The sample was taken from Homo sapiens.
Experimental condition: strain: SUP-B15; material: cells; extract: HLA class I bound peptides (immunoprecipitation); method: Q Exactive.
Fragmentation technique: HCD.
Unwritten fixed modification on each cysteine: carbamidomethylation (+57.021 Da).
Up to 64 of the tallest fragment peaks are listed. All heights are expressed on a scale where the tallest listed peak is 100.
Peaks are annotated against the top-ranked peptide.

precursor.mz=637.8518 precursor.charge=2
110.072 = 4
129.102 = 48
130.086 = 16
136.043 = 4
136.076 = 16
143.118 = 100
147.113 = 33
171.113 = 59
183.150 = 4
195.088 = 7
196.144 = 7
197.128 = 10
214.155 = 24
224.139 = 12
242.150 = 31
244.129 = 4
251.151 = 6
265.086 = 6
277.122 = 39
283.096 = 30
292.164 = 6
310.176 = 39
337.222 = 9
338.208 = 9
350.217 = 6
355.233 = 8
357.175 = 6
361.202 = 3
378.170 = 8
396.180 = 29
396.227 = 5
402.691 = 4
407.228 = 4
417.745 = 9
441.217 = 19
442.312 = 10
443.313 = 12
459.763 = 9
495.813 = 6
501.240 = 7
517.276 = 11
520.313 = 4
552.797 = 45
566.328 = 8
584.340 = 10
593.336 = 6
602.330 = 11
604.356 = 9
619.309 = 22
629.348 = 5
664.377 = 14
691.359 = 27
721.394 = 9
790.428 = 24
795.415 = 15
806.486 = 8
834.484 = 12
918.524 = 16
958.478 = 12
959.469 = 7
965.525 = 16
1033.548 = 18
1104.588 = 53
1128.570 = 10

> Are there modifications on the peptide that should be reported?
None.

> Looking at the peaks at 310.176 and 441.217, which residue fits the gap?
A residue mass of 131.040, that of methionine (M), matches the observed gap of 131.041.

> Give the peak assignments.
[(143.12, "a2"), (171.11, "b2"), (1104.59, "y9"), (129.10, "y1-18"), (552.80, "y9^2+"), (310.18, "y2"), (147.11, "y1"), (242.15, "b3"), (691.36, "y5"), (790.43, "y6"), (214.16, "a3"), (441.22, "y3"), (1033.55, "y8"), (130.09, "y1-17"), (136.08, "imm. Y"), (918.52, "y7"), (965.53, "b9"), (834.48, "b8"), (224.14, "b3-18"), (602.33, "y10^2+"), (517.28, "y8^2+"), (584.34, "b6"), (417.75, "b8^2+"), (459.76, "y7^2+"), (721.39, "b7"), (566.33, "b6-18"), (806.49, "a8"), (357.18, "b4"), (292.16, "y2-18"), (251.15, "internal HL"), (350.22, "internal VHL"), (110.07, "imm. H"), (244.13, "internal DK"), (361.20, "b7^2+")]

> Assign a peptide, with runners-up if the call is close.
- AVADKVHLMYK: 0.99

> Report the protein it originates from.
E3 ubiquitin/ISG15 ligase TRIM25 (TRIM25, Q14258), residues 592 to 602.

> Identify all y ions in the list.
y1, y2, y3, y5, y6, y7, y8, y9 and y10.

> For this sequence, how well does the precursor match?
From the calculated m/z, 637.8499, an error of +3.0 ppm follows.